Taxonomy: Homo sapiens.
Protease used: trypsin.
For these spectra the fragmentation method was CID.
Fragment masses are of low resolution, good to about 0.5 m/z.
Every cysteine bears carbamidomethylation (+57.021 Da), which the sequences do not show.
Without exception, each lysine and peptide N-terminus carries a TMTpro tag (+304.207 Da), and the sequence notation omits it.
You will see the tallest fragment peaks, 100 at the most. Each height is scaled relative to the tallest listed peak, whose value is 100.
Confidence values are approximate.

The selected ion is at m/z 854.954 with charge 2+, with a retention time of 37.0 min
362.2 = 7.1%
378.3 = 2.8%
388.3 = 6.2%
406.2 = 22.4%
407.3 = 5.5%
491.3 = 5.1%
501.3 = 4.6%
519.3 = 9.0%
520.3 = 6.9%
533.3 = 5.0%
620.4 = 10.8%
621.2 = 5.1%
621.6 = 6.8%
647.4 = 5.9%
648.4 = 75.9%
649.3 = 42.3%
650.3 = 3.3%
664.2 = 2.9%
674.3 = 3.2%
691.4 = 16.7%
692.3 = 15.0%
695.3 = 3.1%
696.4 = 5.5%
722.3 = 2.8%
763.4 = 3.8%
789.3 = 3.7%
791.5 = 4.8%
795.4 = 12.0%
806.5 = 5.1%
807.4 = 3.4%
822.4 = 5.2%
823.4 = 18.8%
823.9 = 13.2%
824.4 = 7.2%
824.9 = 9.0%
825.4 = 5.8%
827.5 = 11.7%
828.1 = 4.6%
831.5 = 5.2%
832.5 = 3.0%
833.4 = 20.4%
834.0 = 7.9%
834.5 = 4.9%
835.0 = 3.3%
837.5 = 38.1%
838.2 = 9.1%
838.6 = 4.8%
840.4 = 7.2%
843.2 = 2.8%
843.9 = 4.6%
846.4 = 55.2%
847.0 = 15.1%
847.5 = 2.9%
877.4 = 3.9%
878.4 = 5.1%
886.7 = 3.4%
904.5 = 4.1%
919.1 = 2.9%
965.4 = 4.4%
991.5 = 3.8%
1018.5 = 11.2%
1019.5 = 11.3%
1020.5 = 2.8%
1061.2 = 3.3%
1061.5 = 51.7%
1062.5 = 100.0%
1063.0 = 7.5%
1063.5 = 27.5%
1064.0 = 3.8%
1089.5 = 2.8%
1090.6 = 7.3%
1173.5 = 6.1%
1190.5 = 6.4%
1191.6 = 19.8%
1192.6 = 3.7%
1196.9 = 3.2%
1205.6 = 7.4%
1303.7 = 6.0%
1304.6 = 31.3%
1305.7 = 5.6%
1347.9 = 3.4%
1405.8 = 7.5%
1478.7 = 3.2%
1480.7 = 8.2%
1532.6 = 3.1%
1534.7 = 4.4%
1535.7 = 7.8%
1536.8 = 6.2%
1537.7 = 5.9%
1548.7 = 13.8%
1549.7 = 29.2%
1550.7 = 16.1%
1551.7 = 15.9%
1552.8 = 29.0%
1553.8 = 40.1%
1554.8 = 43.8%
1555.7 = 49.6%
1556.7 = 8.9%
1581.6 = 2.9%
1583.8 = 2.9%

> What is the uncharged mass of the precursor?
(m/z − 1.00728) × 2 = 1707.893 Da.

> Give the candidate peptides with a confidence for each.
TLEPSGEASTSLGR, 0.99

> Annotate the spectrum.
m/z 378.3: a1
m/z 406.2: b1
m/z 407.3: b1 iso1
m/z 491.3: a2
m/z 501.3: b2-H2O
m/z 519.3: b2
m/z 533.3: y5
m/z 620.4: y6 or a3
m/z 648.4: b3
m/z 649.3: b3 iso1
m/z 674.3: y7-NH3
m/z 691.4: y7
m/z 846.4: p-H2O++
m/z 877.4: y9
m/z 1018.5: b7
m/z 1061.5: y11
m/z 1089.5: b8
m/z 1173.5: y12-NH3
m/z 1190.5: y12
m/z 1303.7: y13
m/z 1534.7: b13